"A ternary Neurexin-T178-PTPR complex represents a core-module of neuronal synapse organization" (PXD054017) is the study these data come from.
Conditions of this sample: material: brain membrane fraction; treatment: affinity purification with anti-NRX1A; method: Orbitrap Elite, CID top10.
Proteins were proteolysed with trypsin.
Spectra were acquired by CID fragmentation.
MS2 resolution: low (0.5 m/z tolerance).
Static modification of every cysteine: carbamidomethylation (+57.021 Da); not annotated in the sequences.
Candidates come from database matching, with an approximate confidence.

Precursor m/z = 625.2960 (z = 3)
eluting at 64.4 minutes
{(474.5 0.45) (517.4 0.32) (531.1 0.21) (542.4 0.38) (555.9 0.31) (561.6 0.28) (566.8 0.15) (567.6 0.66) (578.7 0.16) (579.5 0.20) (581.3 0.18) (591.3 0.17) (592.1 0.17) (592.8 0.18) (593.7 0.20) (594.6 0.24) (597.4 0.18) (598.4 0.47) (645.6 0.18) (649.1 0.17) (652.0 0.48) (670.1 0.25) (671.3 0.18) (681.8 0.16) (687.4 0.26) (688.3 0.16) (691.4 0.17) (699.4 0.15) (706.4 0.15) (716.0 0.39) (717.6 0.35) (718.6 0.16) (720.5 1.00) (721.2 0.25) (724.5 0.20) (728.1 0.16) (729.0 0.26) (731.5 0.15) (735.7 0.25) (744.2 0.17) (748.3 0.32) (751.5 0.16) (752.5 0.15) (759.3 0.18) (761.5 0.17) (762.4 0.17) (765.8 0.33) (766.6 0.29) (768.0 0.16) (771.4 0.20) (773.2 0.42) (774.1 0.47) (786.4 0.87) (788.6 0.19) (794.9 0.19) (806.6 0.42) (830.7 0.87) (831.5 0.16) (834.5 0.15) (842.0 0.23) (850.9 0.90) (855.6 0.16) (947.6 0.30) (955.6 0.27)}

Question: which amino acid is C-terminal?
It is lysine (K).

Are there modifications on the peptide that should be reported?
Yes: acetylation on the N-terminus.

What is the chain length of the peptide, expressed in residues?
It contains 17 residues.

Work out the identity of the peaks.
y5: 517.4
y7 +SI: 717.6
y8 +A: 788.6
y11^2+ +HSA: 542.4
y13^2+ +NV: 649.1
y14^2+ +C: 729.0
y15^2+ +D: 786.4
y16^2+ +E: 850.9
b10^2+: 579.5
b13^2+ +SIL: 735.7
b14^2+ or y8-17: 771.4
y7 isotope: 718.6

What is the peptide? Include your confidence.
[+42.0106]-MEDCNVHSAASILASVK
P(correct): 99%
Lower-ranked matches: none

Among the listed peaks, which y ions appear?
y5, y7, y8, y11, y13, y14, y15 and y16.

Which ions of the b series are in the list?
b10 and b13.